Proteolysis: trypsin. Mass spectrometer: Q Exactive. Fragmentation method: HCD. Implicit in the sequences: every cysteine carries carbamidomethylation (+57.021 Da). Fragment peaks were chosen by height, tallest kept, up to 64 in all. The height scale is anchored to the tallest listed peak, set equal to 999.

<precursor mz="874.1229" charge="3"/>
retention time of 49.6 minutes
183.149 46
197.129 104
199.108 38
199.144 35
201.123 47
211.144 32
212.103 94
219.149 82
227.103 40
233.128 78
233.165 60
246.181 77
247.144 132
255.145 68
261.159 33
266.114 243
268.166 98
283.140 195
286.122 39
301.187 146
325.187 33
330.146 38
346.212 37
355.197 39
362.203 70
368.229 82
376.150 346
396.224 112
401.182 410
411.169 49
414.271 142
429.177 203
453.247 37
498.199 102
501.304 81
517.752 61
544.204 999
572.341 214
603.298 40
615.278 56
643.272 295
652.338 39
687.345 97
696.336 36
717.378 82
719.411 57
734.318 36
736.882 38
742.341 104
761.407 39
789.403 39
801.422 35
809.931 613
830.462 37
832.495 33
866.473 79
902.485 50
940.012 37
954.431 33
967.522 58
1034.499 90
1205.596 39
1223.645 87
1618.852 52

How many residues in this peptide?
Its length is 26 residues.

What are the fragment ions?
246.181 [y2 +VK] | 414.271 [y4 +PA] | 501.304 [y5 +S] | 717.378 [y7 +SE] | 830.462 [y8 +L] | 967.522 [y9 +H] | 1223.645 [y12 +GAQ] | 761.407 [y16²⁺] | 1618.852 [y17 +P] | 809.931 [y17²⁺] | 866.473 [y18²⁺ +L] | 940.012 [y19²⁺ +F] | 266.114 [b3 +(pyro)-QGP] | 429.177 [b4 +Y] | 544.204 [b5 +D] | 643.272 [b6 +V] | 742.341 [b7 +V] | 801.422 [y17-NH3²⁺] | 411.169 [b4-H2O] | 401.182 [a4] | 615.278 [a6] | 183.149 [internal LP-CO] | 199.144 [internal VV] | 201.123 [internal LS] | 211.144 [internal LP] | 212.103 [internal PGG] | 219.149 [internal VF-CO] | 233.165 [internal FL-CO] | 247.144 [internal VF] | 261.159 [internal FL] | 268.166 [internal LPG] | 283.140 [internal PGGA] | 325.187 [internal LPGG] | 346.212 [internal VVF] | 355.197 [internal SPAV] | 376.150 [internal PYD] | 396.224 [internal PGGAL] | 453.247 [internal PGGALG]

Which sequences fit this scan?
(pyro)-QGPYDVVFLPGGALGAQHLSESPAVK
ID confidence: very high
Competing matches: none close